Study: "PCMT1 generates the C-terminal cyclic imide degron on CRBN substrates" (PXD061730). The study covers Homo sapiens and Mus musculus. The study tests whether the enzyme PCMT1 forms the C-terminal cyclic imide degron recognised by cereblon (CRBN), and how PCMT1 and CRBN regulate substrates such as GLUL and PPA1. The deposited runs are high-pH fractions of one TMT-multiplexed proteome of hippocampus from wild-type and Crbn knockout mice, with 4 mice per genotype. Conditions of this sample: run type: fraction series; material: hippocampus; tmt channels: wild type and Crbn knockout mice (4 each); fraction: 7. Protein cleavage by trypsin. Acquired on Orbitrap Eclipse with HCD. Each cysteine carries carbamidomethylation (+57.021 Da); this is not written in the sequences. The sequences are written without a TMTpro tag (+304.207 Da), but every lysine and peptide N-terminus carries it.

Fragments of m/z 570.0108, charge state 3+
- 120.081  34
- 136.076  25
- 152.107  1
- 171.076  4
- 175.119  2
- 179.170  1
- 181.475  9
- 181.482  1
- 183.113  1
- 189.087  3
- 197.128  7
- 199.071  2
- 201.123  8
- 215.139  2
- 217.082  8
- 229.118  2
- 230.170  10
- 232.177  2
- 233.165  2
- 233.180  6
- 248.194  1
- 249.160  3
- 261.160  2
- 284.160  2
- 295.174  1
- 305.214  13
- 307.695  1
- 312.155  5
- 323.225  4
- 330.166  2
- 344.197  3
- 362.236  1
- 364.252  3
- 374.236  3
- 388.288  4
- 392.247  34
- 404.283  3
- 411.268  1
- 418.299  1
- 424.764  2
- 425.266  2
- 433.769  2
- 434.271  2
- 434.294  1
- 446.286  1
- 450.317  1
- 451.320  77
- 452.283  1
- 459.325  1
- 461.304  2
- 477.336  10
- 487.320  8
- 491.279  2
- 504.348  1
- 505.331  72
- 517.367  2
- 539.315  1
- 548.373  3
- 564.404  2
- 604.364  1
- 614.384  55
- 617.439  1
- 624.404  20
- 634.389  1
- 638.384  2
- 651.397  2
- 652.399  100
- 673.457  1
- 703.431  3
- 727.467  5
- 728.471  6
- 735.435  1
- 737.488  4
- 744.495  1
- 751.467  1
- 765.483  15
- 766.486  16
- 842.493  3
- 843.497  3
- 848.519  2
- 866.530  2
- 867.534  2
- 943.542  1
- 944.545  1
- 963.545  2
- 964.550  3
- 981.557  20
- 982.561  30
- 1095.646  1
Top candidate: SLFLTDLYK
Match confidence: 0.99
Share of listed intensity explained: 78%; Bonds covered: 8 of 8; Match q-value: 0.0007; Observed mass: 1707.011 Da; Specificity: one end was not made by the enzyme
Peak assignments:
y1	451.320
y2	614.384
y2++	307.695
y3	727.467
y4	842.493
y5	943.542
b1	392.247
b2	505.331
b3	652.399
b4	765.483
b5	866.530
b6	981.557
y1-NH3	434.294
b2-H2O	487.320
b3-H2O	634.389
b5-H2O	848.519
b6-H2O	963.545
a1	364.252
a2	477.336
a3	624.404
a4	737.488
internal TD-CO	189.087
internal LT-H2O	197.128
internal TD-H2O	199.071
internal DL-CO	201.123
internal LT	215.139
internal TD	217.082
internal DL	229.118
internal LF-CO	233.165
internal LF	261.160
internal LTD-H2O	312.155
internal LTD	330.166
immonium F	120.081
immonium Y	136.076
cleaved tag	305.214
y4 isotope	843.497
b5 isotope	867.534
y5 isotope	944.545